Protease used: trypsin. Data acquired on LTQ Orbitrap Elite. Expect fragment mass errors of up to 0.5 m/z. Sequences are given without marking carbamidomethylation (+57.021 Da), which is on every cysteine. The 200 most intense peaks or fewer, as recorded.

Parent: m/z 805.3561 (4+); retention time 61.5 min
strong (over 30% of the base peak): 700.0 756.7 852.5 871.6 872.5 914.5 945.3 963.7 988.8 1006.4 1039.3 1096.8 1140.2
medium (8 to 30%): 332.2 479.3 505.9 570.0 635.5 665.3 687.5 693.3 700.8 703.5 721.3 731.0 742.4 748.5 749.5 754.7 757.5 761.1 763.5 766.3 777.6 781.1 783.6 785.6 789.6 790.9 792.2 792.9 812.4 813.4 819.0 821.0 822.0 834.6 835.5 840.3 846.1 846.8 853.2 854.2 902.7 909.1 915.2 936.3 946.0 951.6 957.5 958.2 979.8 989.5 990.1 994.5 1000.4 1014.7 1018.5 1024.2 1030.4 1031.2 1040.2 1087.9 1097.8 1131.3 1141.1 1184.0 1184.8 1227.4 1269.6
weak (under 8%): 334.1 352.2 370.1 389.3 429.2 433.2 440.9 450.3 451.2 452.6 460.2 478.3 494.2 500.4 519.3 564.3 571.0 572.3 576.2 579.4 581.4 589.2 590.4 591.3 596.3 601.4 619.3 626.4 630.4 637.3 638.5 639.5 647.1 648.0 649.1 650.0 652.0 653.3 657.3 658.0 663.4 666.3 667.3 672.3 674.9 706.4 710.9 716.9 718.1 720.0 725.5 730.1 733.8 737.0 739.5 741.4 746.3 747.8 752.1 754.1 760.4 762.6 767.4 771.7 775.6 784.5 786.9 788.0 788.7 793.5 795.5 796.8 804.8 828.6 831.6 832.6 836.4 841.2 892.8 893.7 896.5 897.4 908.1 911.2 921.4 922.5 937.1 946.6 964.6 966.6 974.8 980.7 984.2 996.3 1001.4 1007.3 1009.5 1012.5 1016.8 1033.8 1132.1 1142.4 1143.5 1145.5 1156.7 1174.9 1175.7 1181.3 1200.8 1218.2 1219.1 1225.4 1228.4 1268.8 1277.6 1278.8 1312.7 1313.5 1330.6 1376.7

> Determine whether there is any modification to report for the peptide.
No, nothing to report.

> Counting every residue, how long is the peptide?
The peptide is 27 residues long.

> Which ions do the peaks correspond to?
y14(2+) at 871.6, y15(2+) at 945.3, y16(2+) at 988.8, y23(3+) at 914.5, y17(2+) at 1039.3, y12(2+) at 756.7, y22(3+) at 852.5, y25(3+) at 1006.4, y18(2+) at 1096.8, y11(2+) at 700.0, y19(2+) at 1140.2, b6 at 766.3, b5 at 665.3, y13(2+) at 821.0, y10(2+) at 635.5, y21(2+) at 1227.4, y17(3+) at 693.3, b3 at 332.2, b4 at 479.3, b7 at 853.2, y10 at 1269.6, y5 at 742.4, b5 isotope at 666.3, b6 isotope at 767.4, y3 at 450.3, b10 at 1142.4, y4 at 579.4, b10 isotope at 1143.5, b12 at 1330.6

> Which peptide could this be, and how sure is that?
MAEFWTSSSDTSFTELEMSTAHYEFRK
Assignment confidence: firm
Close rivals: -

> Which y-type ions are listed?
y3, y4, y5, y10, y11, y12, y13, y14, y15, y16, y17, y18, y19, y21, y22, y23 and y25.

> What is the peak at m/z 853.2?
The peak at m/z 853.2 comes from b7, that is, the first 7 residues (MAEFWTS), charge 1+.

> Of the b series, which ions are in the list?
b3, b4, b5, b6, b7, b10 and b12.